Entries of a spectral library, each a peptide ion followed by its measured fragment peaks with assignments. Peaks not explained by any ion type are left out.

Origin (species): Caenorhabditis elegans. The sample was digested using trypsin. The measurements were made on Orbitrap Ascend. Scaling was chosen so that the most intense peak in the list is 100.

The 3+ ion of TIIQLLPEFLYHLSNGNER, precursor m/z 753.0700
120.081 7 imm F
136.075 4 imm Y
175.119 8 y1
187.144 77 a2
197.128 4 b2-H2O
199.107 4 int. PE-CO
199.180 4 int. II-CO
214.155 5 int. IQ-CO
215.139 35 b2
227.103 9 int. PE
227.175 3 int. II
242.150 35 int. IQ
328.222 10 b3
355.233 26 int. IIQ
374.170 11 int. PEF
438.271 5 b4-H2O
456.280 8 b4
468.318 4 int. IIQL
475.225 4 y4
487.257 9 int. LPEF
551.355 7 b5-H2O
569.365 10 b5
589.268 5 y5
650.317 5 int. PEFLY
664.439 3 b6-H2O
675.331 8 y11^2
676.296 17 y6
681.694 5 y17^3
779.872 4 y13-NH3^2
787.378 6 int. PEFLYH
788.380 100 y13^2
844.923 48 y14^2
901.465 35 y15^2
911.985 6 b16-NH3^2
926.444 26 y8
956.487 3 y16-H2O^2
956.984 21 y16-NH3^2
965.495 16 y16^2
965.994 24 y16^2 M+1
1022.037 22 y17^2
1089.505 23 y9
1202.595 8 y10
1349.658 6 y11
1575.757 26 y13
Confidence in the match: 99%